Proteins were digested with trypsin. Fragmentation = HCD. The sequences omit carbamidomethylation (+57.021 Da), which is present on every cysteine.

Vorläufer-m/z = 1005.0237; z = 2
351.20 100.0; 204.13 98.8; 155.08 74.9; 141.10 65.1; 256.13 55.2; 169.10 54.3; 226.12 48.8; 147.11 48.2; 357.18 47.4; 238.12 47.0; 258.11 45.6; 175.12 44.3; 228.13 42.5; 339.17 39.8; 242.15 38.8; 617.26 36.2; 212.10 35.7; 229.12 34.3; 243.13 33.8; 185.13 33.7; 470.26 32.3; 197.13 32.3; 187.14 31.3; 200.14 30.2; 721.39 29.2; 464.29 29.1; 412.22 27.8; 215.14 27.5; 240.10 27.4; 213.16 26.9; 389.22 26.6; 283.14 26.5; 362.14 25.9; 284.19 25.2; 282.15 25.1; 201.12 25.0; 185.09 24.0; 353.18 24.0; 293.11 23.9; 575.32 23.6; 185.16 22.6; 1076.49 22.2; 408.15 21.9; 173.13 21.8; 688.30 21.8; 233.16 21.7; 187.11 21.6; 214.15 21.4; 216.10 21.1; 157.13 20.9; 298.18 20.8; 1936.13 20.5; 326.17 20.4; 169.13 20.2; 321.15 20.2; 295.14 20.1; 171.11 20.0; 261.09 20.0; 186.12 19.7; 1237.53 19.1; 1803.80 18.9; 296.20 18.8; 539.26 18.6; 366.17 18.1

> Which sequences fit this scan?
APGTTMEFAVAIVEQLFGK
Confidence: 0.99

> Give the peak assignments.
a(2) (141.10), y(1) (147.11), b(2) (169.10), y(2)-H2O (186.12), y(2)-NH3 (187.11), y(2) (204.13), b(3) (226.12), int(PGT-H2O) (238.12), int(AVA) (242.15), int(PGT) (256.13), int(VAI) (284.19), int(VEQ-H2O) (339.17), y(3) (351.20), int(VEQ) (357.18), int(TME) (362.14), int(QLF) (389.22), y(4) (464.29), int(IVEQ) (470.26), y(5)-NH3 (575.32), int(PGTTME) (617.26), b(7) (688.30), y(6) (721.39), b(11) (1076.49)

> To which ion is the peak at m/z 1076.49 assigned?
Ion: b(11). m/z: 1076.49. Corresponds to the first 11 residues (APGTTMEFAVA), charge 1+.

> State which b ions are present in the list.
b2, b3, b7 and b11.

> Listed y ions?
y1, y2, y3, y4 and y6.